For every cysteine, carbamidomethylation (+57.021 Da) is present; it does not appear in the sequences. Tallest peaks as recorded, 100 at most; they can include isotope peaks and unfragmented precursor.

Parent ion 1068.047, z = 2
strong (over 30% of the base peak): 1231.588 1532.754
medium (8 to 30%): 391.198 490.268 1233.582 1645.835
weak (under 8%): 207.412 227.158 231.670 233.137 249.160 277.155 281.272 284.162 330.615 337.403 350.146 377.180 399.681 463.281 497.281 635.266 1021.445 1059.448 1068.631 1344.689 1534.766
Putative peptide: LYNVISTLPILSADEDESR (90%)
Theoretical neutral mass: 2134.0794 Da; Intensity explained: 76%; Bonds covered: 8 of 18; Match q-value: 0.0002; Residues the ladder does not order: L1-Y2, S6-T7, P9-I10, L11-D14, E15-R19
Identified fragments: y5 = 635.266, y9 = 1021.445, y11 = 1231.588, y12 = 1344.689, y14 = 1532.754, y15 = 1645.835, b2 = 277.155, b3 = 391.198, b4 = 490.268, a2 = 249.160

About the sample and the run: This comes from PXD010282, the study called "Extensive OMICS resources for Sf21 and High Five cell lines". Organisms in this study: Spodoptera frugiperda and Trichoplusia ni. The digest was prepared with trypsin. Multiply charged fragments may be listed at their singly charged m/z, since the data were charge-deconvoluted.